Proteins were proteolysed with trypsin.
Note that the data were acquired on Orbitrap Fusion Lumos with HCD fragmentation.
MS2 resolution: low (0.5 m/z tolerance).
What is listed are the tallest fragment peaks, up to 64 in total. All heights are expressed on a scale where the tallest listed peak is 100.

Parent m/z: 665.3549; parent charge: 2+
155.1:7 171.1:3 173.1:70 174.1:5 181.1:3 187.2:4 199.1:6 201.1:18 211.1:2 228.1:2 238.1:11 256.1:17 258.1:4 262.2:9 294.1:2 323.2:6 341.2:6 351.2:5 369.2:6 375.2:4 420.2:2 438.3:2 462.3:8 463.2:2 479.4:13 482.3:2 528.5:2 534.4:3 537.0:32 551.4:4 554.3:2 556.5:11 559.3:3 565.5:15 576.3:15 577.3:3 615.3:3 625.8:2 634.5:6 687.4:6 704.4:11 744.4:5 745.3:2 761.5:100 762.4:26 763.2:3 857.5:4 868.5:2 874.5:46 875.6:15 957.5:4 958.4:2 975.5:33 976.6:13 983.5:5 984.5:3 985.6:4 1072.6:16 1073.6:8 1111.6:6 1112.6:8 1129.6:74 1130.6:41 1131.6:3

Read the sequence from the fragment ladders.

Precursor m/z = 665.3549, charge = 2+, neutral mass = 1328.695 Da.

Reading from the C-terminal end, the y series starts at water plus a proton (19.018):
y2 262.2: +243.2 = a mass that would fit D + K/Q, or E + N, or G + W, or R + S
y3 375.2: +113.0 = L/I
y4 462.3: +87.1 = S
y5 576.3: +114.0 = N
y6 704.4: +128.1 = K/Q
y7 761.5: +57.1 = G
y8 874.5: +113.0 = L/I
y9 975.5: +101.0 = T
y10 1072.6: +97.1 = P
y11 1129.6: +57.0 = G
Intact peptide (MH+) less the final y ion: 200.1 = a mass that would fit A + E, or C + P, or L/I + S, or T + V

Here is the b series, read from the N-terminus and starting from a proton (1.007):
b2 201.1: +200.1 = a mass that would fit A + E, or C + P, or L/I + S, or T + V
b3 258.1: +57.0 = G
b 868.5: +610.4 = a stretch that the mass alone does not identify

Result: <200.1>GPTLG(K/Q)NSL<243.2>, incomplete where a mass is shown. L = Leu or Ile.

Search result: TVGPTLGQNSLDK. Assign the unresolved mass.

Gap 200.1 -> TV (200.116)
Gap 243.2 -> DK (243.122)
The whole peptide comes to 1328.694 Da, against 1328.695 measured.

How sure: secure, 99%
Explained peaks:
173.1 → a2
201.1 → b2
258.1 → b3
262.2 → y2
375.2 → y3
438.3 → b5-H2O
462.3 → y4
463.2 → y4 isotope
479.4 → y9-H2O 2+
537.0 → y10 2+
551.4 → b6-H2O
556.5 → y11-H2O 2+
559.3 → y5-NH3
565.5 → y11 2+
576.3 → y5
577.3 → y5 isotope
687.4 → y6-NH3
704.4 → y6
744.4 → y7-NH3
745.3 → y7-NH3 isotope
761.5 → y7
762.4 → y7 isotope
857.5 → y8-NH3
868.5 → b9
874.5 → y8
875.6 → y8 isotope
957.5 → y9-H2O
975.5 → y9
976.6 → y9 isotope
1072.6 → y10
1073.6 → y10 isotope
1111.6 → y11-H2O
1112.6 → y11-NH3
1129.6 → y11
1130.6 → y11 isotope